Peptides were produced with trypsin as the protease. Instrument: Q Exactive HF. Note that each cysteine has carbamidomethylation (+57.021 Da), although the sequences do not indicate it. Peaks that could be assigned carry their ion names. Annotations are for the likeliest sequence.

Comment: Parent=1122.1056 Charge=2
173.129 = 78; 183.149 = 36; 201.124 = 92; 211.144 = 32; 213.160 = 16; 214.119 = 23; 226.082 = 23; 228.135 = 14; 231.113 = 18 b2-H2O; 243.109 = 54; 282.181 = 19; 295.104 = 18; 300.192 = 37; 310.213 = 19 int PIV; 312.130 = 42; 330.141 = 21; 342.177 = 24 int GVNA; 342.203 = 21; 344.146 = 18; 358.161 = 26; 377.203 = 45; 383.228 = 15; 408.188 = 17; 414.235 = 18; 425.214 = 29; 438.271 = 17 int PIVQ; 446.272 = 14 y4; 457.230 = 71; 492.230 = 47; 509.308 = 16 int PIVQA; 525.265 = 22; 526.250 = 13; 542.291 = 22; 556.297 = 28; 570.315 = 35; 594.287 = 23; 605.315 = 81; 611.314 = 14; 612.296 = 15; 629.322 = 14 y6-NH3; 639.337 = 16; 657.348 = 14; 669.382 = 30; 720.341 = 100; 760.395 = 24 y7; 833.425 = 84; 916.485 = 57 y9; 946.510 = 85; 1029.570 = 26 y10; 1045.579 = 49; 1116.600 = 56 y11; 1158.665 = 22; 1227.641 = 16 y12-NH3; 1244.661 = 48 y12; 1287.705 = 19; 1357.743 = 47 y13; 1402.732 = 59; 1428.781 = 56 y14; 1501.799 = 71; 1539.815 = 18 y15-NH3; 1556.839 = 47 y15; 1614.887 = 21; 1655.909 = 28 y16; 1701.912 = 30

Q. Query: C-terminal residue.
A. Arginine, written R.

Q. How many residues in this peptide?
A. Number of residues: 21.

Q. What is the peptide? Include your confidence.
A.
- FTEPIVQALQSLGVNAELTGR: high